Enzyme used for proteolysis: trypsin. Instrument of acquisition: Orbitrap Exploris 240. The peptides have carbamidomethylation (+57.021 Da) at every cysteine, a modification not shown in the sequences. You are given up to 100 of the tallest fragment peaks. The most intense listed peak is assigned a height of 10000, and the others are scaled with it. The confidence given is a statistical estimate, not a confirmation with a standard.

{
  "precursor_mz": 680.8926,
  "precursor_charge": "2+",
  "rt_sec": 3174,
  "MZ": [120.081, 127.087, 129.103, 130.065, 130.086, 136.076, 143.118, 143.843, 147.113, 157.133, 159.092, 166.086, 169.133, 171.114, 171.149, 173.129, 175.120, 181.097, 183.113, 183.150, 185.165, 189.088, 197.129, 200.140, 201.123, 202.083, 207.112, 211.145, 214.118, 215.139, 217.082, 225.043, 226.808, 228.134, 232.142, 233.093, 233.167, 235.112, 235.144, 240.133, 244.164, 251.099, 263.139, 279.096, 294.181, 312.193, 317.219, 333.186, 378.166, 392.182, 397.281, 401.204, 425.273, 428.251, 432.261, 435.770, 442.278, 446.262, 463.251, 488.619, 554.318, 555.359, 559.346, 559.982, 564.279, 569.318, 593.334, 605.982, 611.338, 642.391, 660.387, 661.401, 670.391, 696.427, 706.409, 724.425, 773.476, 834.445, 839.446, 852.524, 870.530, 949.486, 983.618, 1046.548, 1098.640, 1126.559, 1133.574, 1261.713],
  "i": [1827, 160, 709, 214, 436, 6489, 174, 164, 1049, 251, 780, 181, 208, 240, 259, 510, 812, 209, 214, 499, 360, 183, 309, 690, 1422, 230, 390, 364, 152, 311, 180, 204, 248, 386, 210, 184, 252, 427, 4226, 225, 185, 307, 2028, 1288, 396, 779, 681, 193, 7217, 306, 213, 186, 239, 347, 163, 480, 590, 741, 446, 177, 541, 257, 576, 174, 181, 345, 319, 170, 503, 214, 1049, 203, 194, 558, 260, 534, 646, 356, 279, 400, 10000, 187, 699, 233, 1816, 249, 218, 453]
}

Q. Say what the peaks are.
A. y1+ = 147.113, y3+ = 317.219, y4+ = 446.262, y5+ = 559.346, y6+ = 660.387, y7+ = 773.476, y8+ = 870.530, y8++ = 435.770, y9+ = 983.618, y10+ = 1098.640, y11+ = 1261.713, b2+ = 263.139, b3+ = 378.166, y1-H2O+ = 129.103, y1-NH3+ = 130.086, y4-H2O+ = 428.251, y6-H2O+ = 642.391, y8-H2O+ = 852.524, a2+ = 235.144, int(GL-CO) = 143.118, int(GL) = 171.114, int(IP-CO) = 183.150, int(LT-H2O) = 197.129, int(IP) = 211.145, int(LT) = 215.139, int(YD) = 279.096, int(PLT-H2O) = 294.181, int(PLT) = 312.193, int(YDI) = 392.182, int(TLEG) = 401.204, int(IPLT) = 425.273, int(PLTLE) = 554.318, int(PLTLEG) = 611.338, Imm-Y = 136.076

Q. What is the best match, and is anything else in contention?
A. {"VYDIPLTLEGLK": "99%"}

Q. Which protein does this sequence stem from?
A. glucan endo-1,3-beta-D-glucosidase (OLEA9_A089990, A0A8S0RXB2), residues 345 to 356 (not unique: other genes encoding it, 2).

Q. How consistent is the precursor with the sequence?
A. The theoretical value, m/z 680.8898, yields a relative error of +4.2 ppm.